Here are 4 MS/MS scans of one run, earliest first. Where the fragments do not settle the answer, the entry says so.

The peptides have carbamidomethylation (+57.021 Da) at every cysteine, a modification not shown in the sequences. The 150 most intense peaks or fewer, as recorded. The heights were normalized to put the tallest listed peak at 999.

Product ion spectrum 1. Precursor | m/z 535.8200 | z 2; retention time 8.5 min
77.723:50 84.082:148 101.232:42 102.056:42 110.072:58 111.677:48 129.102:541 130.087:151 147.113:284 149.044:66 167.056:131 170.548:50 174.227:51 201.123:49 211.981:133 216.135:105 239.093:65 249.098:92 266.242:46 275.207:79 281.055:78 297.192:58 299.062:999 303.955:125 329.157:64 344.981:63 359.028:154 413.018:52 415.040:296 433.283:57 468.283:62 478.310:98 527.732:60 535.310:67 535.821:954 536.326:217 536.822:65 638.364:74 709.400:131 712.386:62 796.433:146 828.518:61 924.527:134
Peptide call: DGRPLVASKK (almost certain)
Formula: C46H83N15O14
Interpreted peaks:
* 147.113 = y(1)
* 275.207 = y(2)
* 478.310 = y(9)²⁺
* 329.157 = b(3)
* 638.364 = b(6)
* 709.400 = b(7)
* 796.433 = b(8)
* 924.527 = b(9)
* 129.102 = y(1)-H2O
* 130.087 = y(1)-NH3
* 535.821 = prec²⁺
* 468.283 = internal-PLVAS
* 84.082 = K-NH3 immonium
* 536.326 = prec²⁺ isotope

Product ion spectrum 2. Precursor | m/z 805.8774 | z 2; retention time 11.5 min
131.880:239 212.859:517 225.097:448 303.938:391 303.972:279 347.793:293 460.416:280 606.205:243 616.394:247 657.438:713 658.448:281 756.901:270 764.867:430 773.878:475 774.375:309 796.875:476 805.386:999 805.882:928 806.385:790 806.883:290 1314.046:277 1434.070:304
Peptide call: HSGPSSYKVGTM(+15.99)SEK (about even)
Interpreted peaks:
* 225.097 = b(2)
* 773.878 = prec-CH4SO²⁺
* 796.875 = prec-H2O²⁺
* 805.882 = prec²⁺
* 774.375 = prec-CH4SO²⁺ isotope
* 806.385 = prec²⁺ isotope
* 806.883 = prec²⁺ 2nd isotope

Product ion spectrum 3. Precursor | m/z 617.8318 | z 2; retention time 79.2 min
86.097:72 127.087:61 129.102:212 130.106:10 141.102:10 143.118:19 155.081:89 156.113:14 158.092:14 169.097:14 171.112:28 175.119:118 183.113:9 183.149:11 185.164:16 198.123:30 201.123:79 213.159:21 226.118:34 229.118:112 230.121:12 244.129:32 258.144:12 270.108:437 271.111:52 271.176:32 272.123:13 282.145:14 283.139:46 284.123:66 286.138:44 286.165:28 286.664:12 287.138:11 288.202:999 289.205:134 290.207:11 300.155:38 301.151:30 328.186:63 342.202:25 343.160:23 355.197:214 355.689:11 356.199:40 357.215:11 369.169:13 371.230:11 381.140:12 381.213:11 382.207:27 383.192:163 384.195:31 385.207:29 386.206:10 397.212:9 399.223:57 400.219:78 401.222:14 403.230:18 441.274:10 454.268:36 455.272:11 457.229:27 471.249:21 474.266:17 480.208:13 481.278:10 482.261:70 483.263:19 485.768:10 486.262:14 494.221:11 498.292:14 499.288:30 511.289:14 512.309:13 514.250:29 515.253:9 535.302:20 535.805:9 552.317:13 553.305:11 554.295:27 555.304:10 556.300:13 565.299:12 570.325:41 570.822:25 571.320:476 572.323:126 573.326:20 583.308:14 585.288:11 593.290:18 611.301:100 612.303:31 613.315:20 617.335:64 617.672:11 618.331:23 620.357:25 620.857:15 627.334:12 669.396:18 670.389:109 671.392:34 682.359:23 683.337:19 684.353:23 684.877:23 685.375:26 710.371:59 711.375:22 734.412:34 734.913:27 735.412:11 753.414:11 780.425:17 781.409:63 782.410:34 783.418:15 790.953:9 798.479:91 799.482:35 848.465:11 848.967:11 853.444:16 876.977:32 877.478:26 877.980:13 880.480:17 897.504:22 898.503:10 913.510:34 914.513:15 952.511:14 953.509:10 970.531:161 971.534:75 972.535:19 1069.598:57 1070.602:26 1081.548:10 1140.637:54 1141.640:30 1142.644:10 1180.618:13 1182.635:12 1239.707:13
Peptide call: none found

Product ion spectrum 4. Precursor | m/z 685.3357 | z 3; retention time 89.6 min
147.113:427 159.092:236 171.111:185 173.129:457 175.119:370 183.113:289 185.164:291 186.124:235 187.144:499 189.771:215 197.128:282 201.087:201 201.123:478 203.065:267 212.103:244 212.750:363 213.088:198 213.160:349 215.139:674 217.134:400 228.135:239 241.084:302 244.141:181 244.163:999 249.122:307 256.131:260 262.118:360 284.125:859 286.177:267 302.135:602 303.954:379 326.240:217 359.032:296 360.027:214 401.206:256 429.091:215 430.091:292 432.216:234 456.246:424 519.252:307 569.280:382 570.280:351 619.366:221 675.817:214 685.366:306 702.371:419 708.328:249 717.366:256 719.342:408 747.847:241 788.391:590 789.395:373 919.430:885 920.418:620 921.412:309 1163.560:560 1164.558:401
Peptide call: no confident match

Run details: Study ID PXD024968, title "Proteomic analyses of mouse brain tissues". This one is from Mus musculus. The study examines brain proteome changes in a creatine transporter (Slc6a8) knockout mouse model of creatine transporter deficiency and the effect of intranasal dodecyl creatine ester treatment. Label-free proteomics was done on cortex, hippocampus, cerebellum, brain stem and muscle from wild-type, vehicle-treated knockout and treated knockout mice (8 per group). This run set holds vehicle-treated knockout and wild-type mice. Proteolytic enzyme: trypsin. For these measurements the instrument was Q Exactive HF and fragmentation was done by HCD.